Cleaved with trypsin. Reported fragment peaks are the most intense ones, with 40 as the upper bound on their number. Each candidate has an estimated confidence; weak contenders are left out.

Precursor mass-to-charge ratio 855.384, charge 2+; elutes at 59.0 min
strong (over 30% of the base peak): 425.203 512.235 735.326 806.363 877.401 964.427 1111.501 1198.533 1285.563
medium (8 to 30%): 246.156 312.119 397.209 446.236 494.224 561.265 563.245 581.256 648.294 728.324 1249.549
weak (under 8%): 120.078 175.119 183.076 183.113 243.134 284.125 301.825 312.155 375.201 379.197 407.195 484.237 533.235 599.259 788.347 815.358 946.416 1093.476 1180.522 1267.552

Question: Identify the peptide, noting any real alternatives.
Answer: {"(pyro)-QAELSSFSAASSDAEAR": 0.99}

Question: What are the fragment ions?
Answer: 964.427 (y10), 806.363 (y8), 425.203 (b4), 735.326 (y7), 1198.533 (y12), 877.401 (y9), 1111.501 (y11), 1285.563 (y13), 512.235 (b5), 312.119 (b3), 397.209 (a4), 446.236 (y4), 648.294 (y6), 494.224 (b5-H2O), 246.156 (y2), 581.256 (b6-H2O), 728.324 (b7-H2O), 561.265 (y5), 175.119 (y1), 183.076 (b2), 946.416 (y10-H2O), 815.358 (b8-H2O), 1180.522 (y12-H2O), 1267.552 (y13-H2O), 243.134 (internal EL), 375.201 (y3), 284.125 (a3), 407.195 (b4-H2O), 484.237 (a5), 788.347 (y8-H2O)

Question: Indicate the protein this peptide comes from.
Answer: Kinesin-like protein (SMACR_04781, A0A8S9A8R2), residues 619 to 635.

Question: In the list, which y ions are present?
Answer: y1, y2, y3, y4, y5, y6, y7, y8, y9, y10, y11, y12 and y13.

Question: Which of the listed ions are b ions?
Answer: b2, b3, b4 and b5.

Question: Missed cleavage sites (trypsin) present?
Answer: None present.